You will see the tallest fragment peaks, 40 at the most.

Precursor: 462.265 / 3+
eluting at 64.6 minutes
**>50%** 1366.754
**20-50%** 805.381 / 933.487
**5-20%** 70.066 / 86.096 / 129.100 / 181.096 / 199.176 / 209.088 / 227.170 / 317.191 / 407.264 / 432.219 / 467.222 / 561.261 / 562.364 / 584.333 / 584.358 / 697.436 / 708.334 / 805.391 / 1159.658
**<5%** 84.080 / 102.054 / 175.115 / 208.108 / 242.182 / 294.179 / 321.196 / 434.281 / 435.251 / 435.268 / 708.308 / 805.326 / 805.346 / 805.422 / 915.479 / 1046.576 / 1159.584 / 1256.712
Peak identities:
175.12,y1
317.19,y3
432.22,y4
561.26,y5
708.33,y6
805.38,y7
933.49,y8
1046.58,y9
1159.66,y10
1256.71,y11
915.48,y8-18
208.11,b2-18
209.09,b2-17
321.20,b3-18
434.28,b4-18
435.27,b4-17
562.36,b5-18
242.18,internal IK
70.07,Imm-P
84.08,Imm-K-17
86.10,Imm-L/I
102.05,Imm-E
Proposed sequence: QPLIKPFEDAAR (confidence 0.99)
PTMs: none; Monoisotopic mass: 1383.7510 Da; Matched intensity: 50%; Source protein: Inosine/uridine-preferring nucleoside hydrolase (Lreu_0102, A5VHQ0); Species: Limosilactobacillus reuteri; Stretches of unproven order: none

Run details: Digestion of the proteins employed trypsin. Instrument for these spectra: TripleTOF 5600.